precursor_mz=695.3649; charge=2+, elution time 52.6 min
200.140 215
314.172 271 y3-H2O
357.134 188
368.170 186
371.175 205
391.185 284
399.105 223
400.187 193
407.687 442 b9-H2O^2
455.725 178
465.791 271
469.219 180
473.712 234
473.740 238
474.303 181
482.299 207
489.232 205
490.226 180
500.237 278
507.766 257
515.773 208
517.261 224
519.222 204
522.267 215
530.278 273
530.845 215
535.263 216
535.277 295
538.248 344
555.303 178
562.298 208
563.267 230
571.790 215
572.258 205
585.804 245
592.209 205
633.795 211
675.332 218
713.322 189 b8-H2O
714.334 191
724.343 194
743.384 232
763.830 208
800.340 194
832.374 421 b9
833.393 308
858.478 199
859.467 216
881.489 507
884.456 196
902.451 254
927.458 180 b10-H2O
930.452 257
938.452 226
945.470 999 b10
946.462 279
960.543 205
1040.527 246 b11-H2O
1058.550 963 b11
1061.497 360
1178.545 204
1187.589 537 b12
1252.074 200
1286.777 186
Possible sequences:
  KDGNASGTTLLEAL (75%)
Precursor neutral mass: 1388.715 Da

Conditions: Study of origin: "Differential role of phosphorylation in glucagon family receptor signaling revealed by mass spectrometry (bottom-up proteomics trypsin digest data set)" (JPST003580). The sample derives from Homo sapiens. Conditions of this sample: strain: FreeStyle 293-F; material: cells; treatment: vehicle (DMSO); time: 10 min. enzyme=trypsin.